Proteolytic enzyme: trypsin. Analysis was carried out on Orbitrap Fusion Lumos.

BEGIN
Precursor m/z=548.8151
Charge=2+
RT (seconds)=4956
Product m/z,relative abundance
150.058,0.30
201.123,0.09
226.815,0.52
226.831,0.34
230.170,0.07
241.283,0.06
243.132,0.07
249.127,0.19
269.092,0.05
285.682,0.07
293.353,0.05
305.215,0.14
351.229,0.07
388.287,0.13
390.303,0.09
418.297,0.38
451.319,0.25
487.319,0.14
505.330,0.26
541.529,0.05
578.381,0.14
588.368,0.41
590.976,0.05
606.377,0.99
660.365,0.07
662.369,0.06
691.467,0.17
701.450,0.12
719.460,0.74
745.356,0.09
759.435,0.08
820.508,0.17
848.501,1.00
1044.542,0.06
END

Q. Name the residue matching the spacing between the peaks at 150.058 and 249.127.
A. The step is 99.069; valine (V) has residue mass 99.068 and matches it.

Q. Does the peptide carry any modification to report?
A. Yes. To be listed: a TMTpro tag on the N-terminus.

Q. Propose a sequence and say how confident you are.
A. (+304.21)-LSTLEVM
Assignment confidence: confident, 99%

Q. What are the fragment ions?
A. y1 = 150.058 | y2 = 249.127 | b1 = 418.297 | b2 = 505.330 | b3 = 606.377 | b4 = 719.460 | b5 = 848.501 | b2-18 = 487.319 | b3-18 = 588.368 | b4-18 = 701.450 | a1 = 390.303 | a3 = 578.381 | a4 = 691.467 | a5 = 820.508 | int. LE = 243.132 | whole tag = 305.215

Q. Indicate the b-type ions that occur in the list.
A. b1, b2, b3, b4 and b5.